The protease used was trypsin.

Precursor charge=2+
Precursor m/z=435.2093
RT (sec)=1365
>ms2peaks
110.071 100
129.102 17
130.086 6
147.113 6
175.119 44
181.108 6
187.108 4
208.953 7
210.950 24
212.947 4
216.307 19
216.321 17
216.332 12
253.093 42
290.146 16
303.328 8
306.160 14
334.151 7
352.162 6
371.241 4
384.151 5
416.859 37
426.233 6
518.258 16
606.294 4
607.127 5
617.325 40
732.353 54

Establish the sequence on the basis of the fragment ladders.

With m/z 435.2093 and charge 2+, the precursor has a neutral mass of 868.404 Da.

y series (read from the C-terminus; start 19.018, water plus a proton):
y1 175.119: +156.101 = R
y2 290.146: +115.027 = D
y4 518.258: +228.112 = perhaps D + L/I, or E + V, or M + P (order unknown)
y5 617.325: +99.067 = V
y6 732.353: +115.028 = D
Remaining mass between the last y ion and MH+: 137.06 = H

Start at 1.007 (a proton) and follow the b series from the N-terminus:
b2 253.093: +252.086 = perhaps D + H (order unknown)
b3 352.162: +99.069 = V

That gives HDV[228.112]DR; these steps do not settle the rest.

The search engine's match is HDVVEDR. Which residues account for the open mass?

228.112: VE, 228.111 by calculation
Total: 868.404 Da calculated, 868.404 Da from the precursor.

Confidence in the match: high
Fragment ions: 110.07 H immonium; 732.35 y6; 175.12 y1; 253.09 b2; 617.33 y5; 290.15 y2; 518.26 y4; 334.15 b3-H2O; 352.16 b3